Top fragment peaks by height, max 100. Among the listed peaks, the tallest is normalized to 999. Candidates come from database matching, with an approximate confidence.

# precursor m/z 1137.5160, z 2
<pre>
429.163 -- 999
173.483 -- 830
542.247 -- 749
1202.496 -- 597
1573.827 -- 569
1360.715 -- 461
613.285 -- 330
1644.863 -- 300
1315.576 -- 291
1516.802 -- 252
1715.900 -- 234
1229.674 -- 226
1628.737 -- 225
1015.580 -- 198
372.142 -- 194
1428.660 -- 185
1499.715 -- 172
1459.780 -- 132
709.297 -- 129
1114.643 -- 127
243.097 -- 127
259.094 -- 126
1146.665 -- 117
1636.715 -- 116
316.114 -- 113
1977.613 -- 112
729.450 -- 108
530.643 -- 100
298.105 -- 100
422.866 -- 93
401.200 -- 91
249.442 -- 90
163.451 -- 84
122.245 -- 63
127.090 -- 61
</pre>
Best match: SIADC[Carbamidomethyl]VEALLGC[Carbamidomethyl]YLTSC[Carbamidomethyl]GER [highly likely]
Intensity explained: 18%
Bond coverage: 6 of 19
From protein: Endoribonuclease Dicer (DICER1, Q9UPY3)
Protein positions: 1558-1577
Organism: Homo sapiens
Measured neutral mass: 2273.017 Da
Fragment ions:
- 1202.496: y10+
- 1315.576: y11+
- 1628.737: y14+
- 1428.660: y12+
- 1499.715: y13+
- 709.297: y6+

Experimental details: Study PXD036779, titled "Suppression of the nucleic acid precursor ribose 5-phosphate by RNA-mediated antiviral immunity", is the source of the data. The sample originates from Homo sapiens. GFP-Trap capture from RIPA lysates; TCEP/CAA reduction-alkylation, trypsin digestion; nanoLC on Acclaim PepMap C18 (50 cm), 98 min gradient; Orbitrap Fusion Tribrid, DDA; Byonic search for phosphosites. Experimental condition: strain: HEK293 (PKR suppressed); material: cells; time: 48 h after transfection; extract: GFP-Trap pull-down, tryptic digest. Cleavage enzyme: trypsin. The measurements were made on Orbitrap Fusion.